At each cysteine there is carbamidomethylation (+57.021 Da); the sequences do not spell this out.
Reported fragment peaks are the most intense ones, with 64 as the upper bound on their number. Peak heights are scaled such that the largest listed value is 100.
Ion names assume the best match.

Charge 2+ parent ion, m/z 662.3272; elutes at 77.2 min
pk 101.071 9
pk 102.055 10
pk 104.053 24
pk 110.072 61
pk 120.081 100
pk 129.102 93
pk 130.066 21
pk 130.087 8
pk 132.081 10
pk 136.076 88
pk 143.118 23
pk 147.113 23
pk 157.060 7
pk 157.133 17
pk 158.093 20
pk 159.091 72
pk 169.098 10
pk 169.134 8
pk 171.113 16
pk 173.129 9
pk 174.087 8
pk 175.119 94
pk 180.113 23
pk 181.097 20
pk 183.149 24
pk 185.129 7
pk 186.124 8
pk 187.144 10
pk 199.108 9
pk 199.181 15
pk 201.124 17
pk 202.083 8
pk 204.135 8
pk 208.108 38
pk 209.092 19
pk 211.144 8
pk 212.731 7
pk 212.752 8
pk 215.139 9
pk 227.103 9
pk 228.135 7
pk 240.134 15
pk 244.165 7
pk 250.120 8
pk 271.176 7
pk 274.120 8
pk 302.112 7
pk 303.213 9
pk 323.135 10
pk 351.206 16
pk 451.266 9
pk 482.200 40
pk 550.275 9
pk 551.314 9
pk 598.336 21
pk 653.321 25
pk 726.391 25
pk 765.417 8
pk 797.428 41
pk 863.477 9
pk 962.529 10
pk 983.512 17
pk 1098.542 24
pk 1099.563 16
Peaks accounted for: [(101.071, "a1"), (120.081, "F immonium"), (136.076, "Y immonium"), (158.093, "y1-17"), (159.091, "W immonium"), (175.119, "y1"), (208.108, "b2-18"), (209.092, "b2-17"), (271.176, "y2-17"), (274.120, "internal DW-28"), (302.112, "internal DW"), (323.135, "b3-18"), (451.266, "y3"), (598.336, "y4"), (653.321, "precursor-18^2"), (726.391, "y5"), (797.428, "y6"), (983.512, "y7"), (1098.542, "y8")]
Rank 1: QPDWAQFYLR [very high, 99%]
Molecular formula: C63H86N16O16; Calculated monoisotopic mass: 1322.6408 Da; Precursor mass error: -0.7 ppm; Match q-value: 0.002; Stretches of unproven order: Q1-P2, Y8-L9

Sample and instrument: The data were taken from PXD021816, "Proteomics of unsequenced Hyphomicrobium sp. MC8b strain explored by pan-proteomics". Organism: Hyphomicrobium sp. MC8b. Experimental condition: strain: MC8b; material: cells; medium: mineral minimal medium; time: exponential phase; genome: PRJEB40967. Enzymatic digestion was performed using trypsin. The instrument used was Q Exactive HF.